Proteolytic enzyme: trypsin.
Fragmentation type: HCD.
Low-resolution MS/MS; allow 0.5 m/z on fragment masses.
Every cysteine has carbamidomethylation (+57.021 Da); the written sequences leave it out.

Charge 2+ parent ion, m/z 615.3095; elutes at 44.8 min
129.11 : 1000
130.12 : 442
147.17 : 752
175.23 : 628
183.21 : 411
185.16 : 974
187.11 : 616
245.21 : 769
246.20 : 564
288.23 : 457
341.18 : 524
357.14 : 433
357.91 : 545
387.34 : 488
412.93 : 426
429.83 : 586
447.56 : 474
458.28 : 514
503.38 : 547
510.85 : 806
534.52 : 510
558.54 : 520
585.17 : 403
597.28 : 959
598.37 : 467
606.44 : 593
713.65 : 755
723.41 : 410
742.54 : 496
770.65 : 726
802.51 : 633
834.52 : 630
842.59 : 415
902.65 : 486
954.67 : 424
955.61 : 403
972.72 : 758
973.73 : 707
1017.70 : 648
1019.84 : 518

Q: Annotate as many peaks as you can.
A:
b2: 129.11
y1: 175.23
y2: 288.23
y4: 503.38
parent-H2O(2+): 606.44
y6: 713.65
y7: 770.65
y9: 972.72

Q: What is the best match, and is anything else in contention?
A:
  GAEDSGPINTLR (0.99)

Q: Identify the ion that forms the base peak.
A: That's b2 at m/z 129.11, in other words the first 2 residues (GA), charge 1+.

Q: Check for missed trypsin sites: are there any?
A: There are none.